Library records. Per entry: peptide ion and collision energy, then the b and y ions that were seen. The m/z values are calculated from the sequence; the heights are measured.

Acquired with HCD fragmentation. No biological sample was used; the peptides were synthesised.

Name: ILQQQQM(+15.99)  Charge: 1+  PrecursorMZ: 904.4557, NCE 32
166.053 / 93 (y1)
227.175 / 41 (b2)
294.112 / 100 (y2)
355.234 / 90 (b3)
422.170 / 48 (y3)
483.293 / 58 (b4)
550.229 / 27 (y4)
611.351 / 54 (b5)
678.288 / 12 (y5)
739.410 / 16 (b6)

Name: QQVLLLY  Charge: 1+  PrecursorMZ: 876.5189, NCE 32
182.081 / 4 (y1)
257.124 / 100 (b2)
295.165 / 11 (y2)
356.193 / 98 (b3)
469.277 / 61 (b4)
582.361 / 28 (b5)
695.445 / 7 (b6)

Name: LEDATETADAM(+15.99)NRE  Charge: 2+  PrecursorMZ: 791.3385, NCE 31
243.134 / 16 (b2)
304.162 / 7 (y2)
358.161 / 27 (b3)
418.204 / 8 (y3)
429.198 / 13 (b4)
530.246 / 12 (b5)
565.240 / 15 (y4)
577.243 / 3 (y10(2+))
636.277 / 38 (y5)
659.288 / 5 (b6)
751.304 / 54 (y6)
760.336 / 4 (b7)
822.341 / 50 (y7)
923.389 / 100 (y8)
1052.431 / 52 (y9)
1153.479 / 43 (y10)
1224.516 / 17 (y11)
1339.543 / 26 (y12)

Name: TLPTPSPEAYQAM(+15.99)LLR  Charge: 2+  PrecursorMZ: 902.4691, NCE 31
175.119 / 6 (y1)
215.139 / 11 (b2)
288.203 / 3 (y2)
312.192 / 4 (b3)
401.287 / 3 (y3)
413.239 / 2 (b4)
548.323 / 3 (y4)
604.311 / 100 (y10(2+))
619.360 / 8 (y5)
647.827 / 12 (y11(2+))
696.353 / 67 (y12(2+))
746.877 / 15 (y13(2+))
747.418 / 13 (y6)
795.403 / 18 (y14(2+))
851.945 / 2 (y15(2+))
910.482 / 15 (y7)
981.519 / 16 (y8)
1110.561 / 6 (y9)
1207.614 / 39 (y10)
1294.646 / 12 (y11)
1391.699 / 39 (y12)
1492.746 / 4 (y13)
1589.799 / 8 (y14)

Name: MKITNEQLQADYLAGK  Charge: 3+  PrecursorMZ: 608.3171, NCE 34
147.113 / 40 (y1)
204.134 / 45 (y2)
260.143 / 27 (b2)
275.171 / 74 (y3)
359.184 / 9 (b6(2+))
373.227 / 20 (b3)
388.255 / 40 (y4)
423.213 / 9 (b7(2+))
474.274 / 14 (b4)
551.319 / 33 (y5)
588.317 / 11 (b5)
666.346 / 42 (y6)
717.360 / 18 (b6)
718.348 / 6 (b12(2+))
737.383 / 100 (y7)
810.409 / 7 (b14(2+))
845.419 / 51 (b7)
865.441 / 49 (y8)
958.503 / 16 (b8)
978.525 / 22 (y9)

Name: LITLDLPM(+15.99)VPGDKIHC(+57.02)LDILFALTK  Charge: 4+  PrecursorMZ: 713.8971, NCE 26
227.175 / 46 (b2)
328.223 / 11 (b3)
556.334 / 5 (b5)
614.338 / 8 (y16(3+))
665.863 / 3 (y11(2+))
669.418 / 3 (b6)
692.434 / 3 (y6)
728.723 / 68 (y19(3+))
766.418 / 16 (y20(3+))
804.760 / 19 (y21(3+))
805.518 / 3 (y7)
842.455 / 14 (y22(3+))
872.477 / 19 (y15(2+))
876.138 / 100 (y23(3+))
913.832 / 5 (y24(3+))
920.545 / 5 (y8)
921.003 / 62 (y16(2+))
970.537 / 8 (y17(2+))
1044.055 / 5 (y18(2+))
1092.581 / 54 (y19(2+))
1137.615 / 3 (b20(2+))
1206.637 / 8 (y21(2+))

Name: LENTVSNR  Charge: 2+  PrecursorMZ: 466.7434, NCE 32
175.119 / 6 (y1)
243.134 / 33 (b2)
289.162 / 4 (y2)
376.194 / 32 (y3)
458.225 / 4 (b4)
475.262 / 24 (y4)
576.310 / 23 (y5)
690.353 / 100 (y6)
819.396 / 35 (y7)